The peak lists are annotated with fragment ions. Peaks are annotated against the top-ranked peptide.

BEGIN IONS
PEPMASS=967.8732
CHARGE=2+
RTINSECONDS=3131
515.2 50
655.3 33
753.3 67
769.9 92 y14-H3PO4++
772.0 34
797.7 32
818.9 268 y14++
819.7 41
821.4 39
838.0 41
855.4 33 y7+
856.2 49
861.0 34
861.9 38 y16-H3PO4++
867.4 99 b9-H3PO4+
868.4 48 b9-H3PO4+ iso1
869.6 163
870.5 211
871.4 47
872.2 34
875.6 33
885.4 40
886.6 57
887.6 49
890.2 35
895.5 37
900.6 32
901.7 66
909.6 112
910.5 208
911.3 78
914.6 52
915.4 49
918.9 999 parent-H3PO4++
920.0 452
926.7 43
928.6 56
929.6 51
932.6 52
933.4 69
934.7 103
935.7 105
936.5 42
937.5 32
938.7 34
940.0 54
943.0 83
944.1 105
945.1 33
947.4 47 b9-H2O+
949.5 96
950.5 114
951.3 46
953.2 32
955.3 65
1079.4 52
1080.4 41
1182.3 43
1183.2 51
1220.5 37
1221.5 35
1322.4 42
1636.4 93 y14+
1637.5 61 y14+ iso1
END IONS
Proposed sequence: NAIPS[Phospho]DSEADS[Phospho]DTEVPK (0.30) / NAIPSDS[Phospho]EADS[Phospho]DTEVPK (0.25) / NAIPS[Phospho]DSEADSDT[Phospho]EVPK (0.20) / NAIPSDS[Phospho]EADSDT[Phospho]EVPK (0.15)
The fragments leave the site open.
Precursor neutral mass: 1933.732 Da

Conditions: The sample comes from Mus musculus. Sample conditions: material: hippocampus; time: 9 months of age; extract: TiO2-enriched phosphopeptides. Digestion was done with trypsin. Which instrument and fragmentation? LTQ Orbitrap Elite and CID. Fragment tolerance: 0.5 m/z.